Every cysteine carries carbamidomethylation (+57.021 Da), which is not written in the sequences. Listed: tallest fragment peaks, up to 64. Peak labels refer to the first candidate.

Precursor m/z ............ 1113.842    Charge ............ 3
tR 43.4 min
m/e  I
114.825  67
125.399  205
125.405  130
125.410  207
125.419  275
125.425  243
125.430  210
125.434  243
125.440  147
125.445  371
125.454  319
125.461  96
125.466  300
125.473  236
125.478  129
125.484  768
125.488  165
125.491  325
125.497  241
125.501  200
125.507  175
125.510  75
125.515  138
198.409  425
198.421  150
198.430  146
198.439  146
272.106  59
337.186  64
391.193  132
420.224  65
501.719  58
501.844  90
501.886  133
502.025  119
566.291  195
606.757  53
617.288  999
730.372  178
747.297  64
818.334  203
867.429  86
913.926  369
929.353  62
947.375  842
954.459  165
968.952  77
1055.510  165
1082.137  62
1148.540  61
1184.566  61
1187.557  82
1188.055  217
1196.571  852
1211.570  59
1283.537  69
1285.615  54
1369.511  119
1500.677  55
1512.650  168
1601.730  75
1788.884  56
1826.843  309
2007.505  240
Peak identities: 272.106: b2-NH3 | 337.186: int(PPAA) | 391.193: y3 | 566.291: int(PPAATQ) | 606.757: b11++ | 617.288: y5 | 730.372: y6 | 747.297: b6 | 818.334: b7 | 867.429: y7 | 913.926: y16++ | 929.353: b8-H2O | 947.375: b8 | 954.459: y8 | 968.952: y17-H2O++ | 1055.510: y9 | 1187.557: y22-H2O++ | 1188.055: y22-NH3++ | 1196.571: y22++ | 1283.537: b12 | 1500.677: y13 | 1512.650: b14 | 1601.730: y14 | 1826.843: y16
Top hit: KCEAEEAEPPAATQPQTSETQTSHLPESER selected as M+1
Est. probability: 90%
Mods: only the fixed ones | Theoretical neutral mass: 3337.5005 Da | Backbone bonds with an ion: 14 of 29 | From protein: Apoptotic chromatin condensation inducer in the nucleus (ACIN1, Q9UKV3) | Protein positions: 732-761 | Measured neutral mass: 3338.504 Da (M+1 peak)

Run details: The material is from Homo sapiens. Enzymatic digestion was performed using trypsin. Fragmentation was carried out by HCD.